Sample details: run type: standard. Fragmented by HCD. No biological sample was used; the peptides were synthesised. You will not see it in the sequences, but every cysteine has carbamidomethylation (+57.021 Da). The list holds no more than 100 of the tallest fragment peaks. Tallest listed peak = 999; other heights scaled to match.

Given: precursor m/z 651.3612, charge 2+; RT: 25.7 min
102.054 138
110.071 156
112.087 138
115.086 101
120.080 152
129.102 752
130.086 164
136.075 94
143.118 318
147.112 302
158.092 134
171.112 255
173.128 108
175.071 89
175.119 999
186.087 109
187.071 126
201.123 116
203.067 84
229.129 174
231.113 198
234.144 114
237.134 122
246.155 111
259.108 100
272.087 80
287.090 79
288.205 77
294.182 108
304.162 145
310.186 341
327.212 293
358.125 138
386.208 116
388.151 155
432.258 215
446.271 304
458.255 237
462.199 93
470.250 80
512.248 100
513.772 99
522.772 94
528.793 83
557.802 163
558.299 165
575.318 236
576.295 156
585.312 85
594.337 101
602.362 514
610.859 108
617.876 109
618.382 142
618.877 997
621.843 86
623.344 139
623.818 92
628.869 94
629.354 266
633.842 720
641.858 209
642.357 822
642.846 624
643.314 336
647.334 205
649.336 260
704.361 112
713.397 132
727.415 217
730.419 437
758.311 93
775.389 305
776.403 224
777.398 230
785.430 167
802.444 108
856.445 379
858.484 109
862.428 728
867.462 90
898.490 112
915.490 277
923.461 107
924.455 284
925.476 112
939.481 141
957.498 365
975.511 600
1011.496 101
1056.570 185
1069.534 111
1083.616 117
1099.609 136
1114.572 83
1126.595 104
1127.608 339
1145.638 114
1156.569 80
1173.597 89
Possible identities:
#1 GLRISAEETVAR: 0.99
PTMs: none | Intensity explained: 42% | Bond coverage: 10 of 11 | Measured neutral mass: 1300.708 Da | Order taken from the database: G1-L2
Peak annotations: Imm-E at 102.05, Imm-R-NH3 at 112.09, a2 at 143.12, y1-NH3 at 158.09, b2 at 171.11, y1 at 175.12, y2-NH3 at 229.13, y2 at 246.16, b3-NH3 at 310.19, b3 at 327.21, y4 at 446.27, b9-H2O++ at 470.25, b10++ at 528.79, y10-NH3++ at 557.80, y10-NH3++ M+1 at 558.30, y5 at 575.32, precursor-H2O++ at 642.36, precursor-NH3++ at 642.85, y6 at 704.36, b7 at 727.42, y7 at 775.39, b8 at 856.45, y8 at 862.43, b9-H2O at 939.48, b9 at 957.50, y9 at 975.51, b10 at 1056.57, a11 at 1099.61, y10-NH3 at 1114.57, b11 at 1127.61